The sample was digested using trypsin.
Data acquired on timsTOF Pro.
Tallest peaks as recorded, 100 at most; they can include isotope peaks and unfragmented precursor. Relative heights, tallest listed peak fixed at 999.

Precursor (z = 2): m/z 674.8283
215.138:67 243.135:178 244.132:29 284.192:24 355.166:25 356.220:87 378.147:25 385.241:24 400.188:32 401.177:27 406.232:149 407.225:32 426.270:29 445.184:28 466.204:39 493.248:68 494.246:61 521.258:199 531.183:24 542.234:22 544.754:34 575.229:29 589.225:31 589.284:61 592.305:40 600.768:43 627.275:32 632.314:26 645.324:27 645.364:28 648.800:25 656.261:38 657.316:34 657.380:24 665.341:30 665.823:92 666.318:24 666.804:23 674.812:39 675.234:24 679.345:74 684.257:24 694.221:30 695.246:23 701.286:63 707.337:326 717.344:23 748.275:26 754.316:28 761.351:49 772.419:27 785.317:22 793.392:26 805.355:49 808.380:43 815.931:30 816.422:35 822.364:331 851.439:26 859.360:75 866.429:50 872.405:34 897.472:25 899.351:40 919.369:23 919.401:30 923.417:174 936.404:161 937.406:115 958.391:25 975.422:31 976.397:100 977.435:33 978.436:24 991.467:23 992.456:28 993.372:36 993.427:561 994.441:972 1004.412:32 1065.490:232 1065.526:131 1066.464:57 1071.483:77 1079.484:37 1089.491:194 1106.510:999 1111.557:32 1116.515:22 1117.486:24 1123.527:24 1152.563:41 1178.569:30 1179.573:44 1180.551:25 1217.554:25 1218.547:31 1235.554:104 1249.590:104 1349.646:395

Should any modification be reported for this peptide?
No modification to report.

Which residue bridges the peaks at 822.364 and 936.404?
A gap of 114.040 fits asparagine (N), residue mass 114.043.

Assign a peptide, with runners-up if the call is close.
{"LELGNDWDSATK": "secure, 99%"}

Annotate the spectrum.
a2 215.138; b2 243.135; b3 356.220; y4 406.232; y5 521.258; internal NDWD 531.183; y10-H2O++ 544.754; precursor-H2O++ 665.823; y6 707.337; y7 822.364; y8-NH3 919.369; y8 936.404; y8 M+1 937.406; y9-H2O 975.422; y9-NH3 976.397; y9 993.427; y10-NH3 1089.491; y10 1106.510; y11-H2O 1217.554; y11-H2O M+1 1218.547; y11 1235.554